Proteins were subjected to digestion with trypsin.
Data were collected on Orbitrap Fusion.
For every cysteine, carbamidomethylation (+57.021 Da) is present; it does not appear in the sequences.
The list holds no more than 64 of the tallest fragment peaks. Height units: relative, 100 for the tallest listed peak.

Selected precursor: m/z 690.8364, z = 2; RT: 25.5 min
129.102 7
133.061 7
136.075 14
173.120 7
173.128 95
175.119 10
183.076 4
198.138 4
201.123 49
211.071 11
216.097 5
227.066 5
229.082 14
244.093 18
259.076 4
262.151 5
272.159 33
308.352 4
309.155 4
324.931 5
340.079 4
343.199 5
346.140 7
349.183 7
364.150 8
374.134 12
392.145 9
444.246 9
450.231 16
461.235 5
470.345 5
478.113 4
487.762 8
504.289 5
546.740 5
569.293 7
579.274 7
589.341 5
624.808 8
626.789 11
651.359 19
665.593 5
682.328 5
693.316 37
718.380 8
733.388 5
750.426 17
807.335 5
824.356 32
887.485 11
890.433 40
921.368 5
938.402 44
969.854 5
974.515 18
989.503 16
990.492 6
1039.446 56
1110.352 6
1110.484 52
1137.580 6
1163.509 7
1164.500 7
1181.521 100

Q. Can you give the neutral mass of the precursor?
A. 1379.658 Da, from (m/z − 1.00728) × 2.

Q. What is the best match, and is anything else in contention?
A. {"DQYSHVFSNRK": "confident, 99%"}

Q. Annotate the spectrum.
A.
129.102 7 y(1)-H2O
133.061 7 ?
136.075 14 imm(Y)
173.120 7 ?
173.128 95 ?
175.119 10 ?
183.076 4 ?
198.138 4 ?
201.123 49 ?
211.071 11 ?
216.097 5 a(2)
227.066 5 b(2)-NH3
229.082 14 ?
244.093 18 b(2)
259.076 4 ?
262.151 5 ?
272.159 33 ?
308.352 4 ?
309.155 4 ?
324.931 5 ?
340.079 4 ?
343.199 5 ?
346.140 7 ?
349.183 7 ?
364.150 8 ?
374.134 12 ?
392.145 9 ?
444.246 9 y(7)(2+)
450.231 16 ?
461.235 5 ?
470.345 5 ?
478.113 4 ?
487.762 8 y(8)(2+)
504.289 5 y(4)
546.740 5 ?
569.293 7 y(9)(2+)
579.274 7 ?
589.341 5 ?
624.808 8 y(10)-NH3(2+)
626.789 11 ?
651.359 19 y(5)
665.593 5 ?
682.328 5 precursor-NH3(2+)
693.316 37 ?
718.380 8 ?
733.388 5 ?
750.426 17 y(6)
807.335 5 ?
824.356 32 ?
887.485 11 y(7)
890.433 40 ?
921.368 5 ?
938.402 44 ?
969.854 5 ?
974.515 18 y(8)
989.503 16 ?
990.492 6 ?
1039.446 56 ?
1110.352 6 ?
1110.484 52 ?
1137.580 6 y(9)
1163.509 7 ?
1164.500 7 ?
1181.521 100 ?
Probable second peptide in the scan: TVAATNMNETSSR, charge 2, m/z 691.32; its peaks: y(1) 175.119, b(2) 201.123, y(2) 262.151, b(3) 272.159, b(4) 343.199, y(3) 349.183, y(4) 450.231, y(5) 579.274, y(6) 693.316, y(7) 824.356, y(8) 938.402, y(9) 1039.446, y(10) 1110.484, y(11) 1181.521